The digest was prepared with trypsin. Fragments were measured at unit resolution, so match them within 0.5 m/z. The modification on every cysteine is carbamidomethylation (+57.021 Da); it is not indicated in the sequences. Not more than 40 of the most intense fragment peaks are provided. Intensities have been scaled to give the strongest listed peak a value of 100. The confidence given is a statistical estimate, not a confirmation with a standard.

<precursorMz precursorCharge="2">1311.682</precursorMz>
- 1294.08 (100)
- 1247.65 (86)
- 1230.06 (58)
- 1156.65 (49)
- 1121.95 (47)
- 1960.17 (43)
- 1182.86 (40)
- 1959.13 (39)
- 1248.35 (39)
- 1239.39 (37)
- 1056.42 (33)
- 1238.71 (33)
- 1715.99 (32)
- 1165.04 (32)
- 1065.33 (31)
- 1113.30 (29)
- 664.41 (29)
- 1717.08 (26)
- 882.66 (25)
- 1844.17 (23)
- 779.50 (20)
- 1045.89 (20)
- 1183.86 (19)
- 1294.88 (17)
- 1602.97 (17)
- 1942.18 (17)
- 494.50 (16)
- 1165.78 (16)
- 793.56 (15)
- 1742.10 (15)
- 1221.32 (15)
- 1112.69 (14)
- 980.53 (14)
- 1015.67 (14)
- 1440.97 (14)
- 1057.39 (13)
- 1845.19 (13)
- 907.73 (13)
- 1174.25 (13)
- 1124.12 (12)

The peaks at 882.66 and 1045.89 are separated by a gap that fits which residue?
The residue mass of tyrosine (Y) is 163.06, which matches the gap of 163.23.

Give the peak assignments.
[(494.50, "y4"), (664.41, "y6 +AV"), (779.50, "y7 +D"), (907.73, "y8 +K"), (1440.97, "y12"), (1247.65, "y21²⁺"), (882.66, "b8"), (1045.89, "b9 +Y"), (1182.86, "b10 +H"), (1602.97, "b13 +EQY"), (1715.99, "b14 +L"), (1844.17, "b15 +K"), (1959.13, "b16 +D"), (1015.67, "b17²⁺ +A"), (1065.33, "b18²⁺ +V"), (1121.95, "b19²⁺ +L"), (1942.18, "b16-NH3"), (1165.78, "b10-NH3 or y10-H2O"), (1717.08, "b14 iso1"), (1845.19, "b15 iso1"), (1960.17, "b16 iso1")]

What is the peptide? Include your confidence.
EGLPLRSEYHEQYLKDAVLSFK (prob. 99%)

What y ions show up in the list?
y4, y6, y7, y8, y12 and y21.